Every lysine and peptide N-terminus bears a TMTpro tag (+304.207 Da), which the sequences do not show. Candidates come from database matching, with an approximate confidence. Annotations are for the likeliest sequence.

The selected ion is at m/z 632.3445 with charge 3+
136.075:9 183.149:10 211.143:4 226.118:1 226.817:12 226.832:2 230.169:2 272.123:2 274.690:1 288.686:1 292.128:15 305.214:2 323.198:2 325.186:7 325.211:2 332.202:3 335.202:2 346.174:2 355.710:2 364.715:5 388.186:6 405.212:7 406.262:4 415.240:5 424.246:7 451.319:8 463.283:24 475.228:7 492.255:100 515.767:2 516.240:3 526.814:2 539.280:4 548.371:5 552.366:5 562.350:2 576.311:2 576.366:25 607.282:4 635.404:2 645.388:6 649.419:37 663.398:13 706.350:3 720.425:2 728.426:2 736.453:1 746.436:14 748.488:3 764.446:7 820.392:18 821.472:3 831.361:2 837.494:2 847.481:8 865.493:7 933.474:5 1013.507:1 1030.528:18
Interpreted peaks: [(492.255, "y4"), (607.282, "y5"), (706.350, "y6"), (820.392, "y7"), (933.474, "y8"), (1030.528, "y9"), (515.767, "y9++"), (406.262, "b1"), (463.283, "b2"), (576.366, "b3"), (663.398, "b4"), (764.446, "b5"), (865.493, "b6"), (475.228, "y4-NH3"), (1013.507, "y9-NH3"), (645.388, "b4-H2O"), (746.436, "b5-H2O"), (847.481, "b6-H2O"), (548.371, "a3"), (635.404, "a4"), (736.453, "a5"), (837.494, "a6"), (183.149, "internal-PI-CO"), (211.143, "internal-PI"), (325.186, "internal-PIN"), (539.280, "internal-PINVD"), (136.075, "immonium Y"), (305.214, "tag ion")]
Putative peptide: TGISTTPINVDPGYR
Probability: 0.99
Calculated mass: 1894.0121 Da
Precursor mass error: -0.2 ppm
Protein: CUB domain-containing protein (Bd1247, Q6MNK4)
Organism: Bdellovibrio bacteriovorus
Measured neutral mass: 1894.012 Da
Order not shown by the fragments: P12-R15

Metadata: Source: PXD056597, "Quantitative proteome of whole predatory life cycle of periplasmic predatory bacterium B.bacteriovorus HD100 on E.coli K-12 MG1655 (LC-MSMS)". The sample comes from Bdellovibrio bacteriovorus HD100. The sample: strain: HD100 and K-12 MG1655; material: cell pellet; genotype: wild type; medium: Ca/HEPES buffer. Cleaved with trypsin. Instrument = Orbitrap Fusion Lumos.